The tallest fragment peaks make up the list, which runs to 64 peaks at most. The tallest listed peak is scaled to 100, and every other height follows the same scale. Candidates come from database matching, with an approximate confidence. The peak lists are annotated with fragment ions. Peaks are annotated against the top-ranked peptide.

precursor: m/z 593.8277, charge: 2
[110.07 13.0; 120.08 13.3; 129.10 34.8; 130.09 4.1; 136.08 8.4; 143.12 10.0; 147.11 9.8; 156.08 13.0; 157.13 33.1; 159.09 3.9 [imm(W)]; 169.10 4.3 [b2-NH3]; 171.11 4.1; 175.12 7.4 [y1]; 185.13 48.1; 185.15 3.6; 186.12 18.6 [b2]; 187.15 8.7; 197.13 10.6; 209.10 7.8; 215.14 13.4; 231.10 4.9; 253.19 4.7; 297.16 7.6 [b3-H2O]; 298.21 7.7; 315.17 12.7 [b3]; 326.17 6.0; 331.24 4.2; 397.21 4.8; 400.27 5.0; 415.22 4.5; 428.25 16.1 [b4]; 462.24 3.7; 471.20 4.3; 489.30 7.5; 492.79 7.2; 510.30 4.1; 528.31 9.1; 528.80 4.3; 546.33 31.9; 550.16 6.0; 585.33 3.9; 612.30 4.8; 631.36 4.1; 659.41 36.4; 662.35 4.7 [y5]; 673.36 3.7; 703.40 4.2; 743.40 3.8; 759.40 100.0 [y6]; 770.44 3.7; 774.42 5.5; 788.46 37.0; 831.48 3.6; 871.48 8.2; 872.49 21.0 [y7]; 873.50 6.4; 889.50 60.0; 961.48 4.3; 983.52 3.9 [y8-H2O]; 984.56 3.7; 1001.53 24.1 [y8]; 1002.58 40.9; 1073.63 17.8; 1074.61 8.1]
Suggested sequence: GKEIPWLMGR, secure
Modified residues: none | Formula: C54H87N15O13S | Calculated monoisotopic mass: 1185.6328 Da | Matched intensity: 27% | Bond coverage: 5 of 9 | Protein: Alpha/beta hydrolase (C3Y92_16170, A0A4V0YR61) | Location: 171-180

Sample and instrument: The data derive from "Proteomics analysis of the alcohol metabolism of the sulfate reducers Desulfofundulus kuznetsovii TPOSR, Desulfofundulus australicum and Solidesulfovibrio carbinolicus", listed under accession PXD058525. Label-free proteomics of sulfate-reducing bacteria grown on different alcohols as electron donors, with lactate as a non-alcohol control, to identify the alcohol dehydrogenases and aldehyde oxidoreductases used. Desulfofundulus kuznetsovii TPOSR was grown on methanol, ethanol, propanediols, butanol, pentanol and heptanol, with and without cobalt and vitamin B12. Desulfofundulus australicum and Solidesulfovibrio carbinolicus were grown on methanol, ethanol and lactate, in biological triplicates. Sample conditions: material: cells; genotype: wild type; treatment: electron donor: methanol; dose: 20 mM; medium: sulfate basal medium with cobalt and vitamin B12; time: mid-exponential phase. Digested with trypsin. Precursors were fragmented using HCD; instrument: Orbitrap Exploris 480.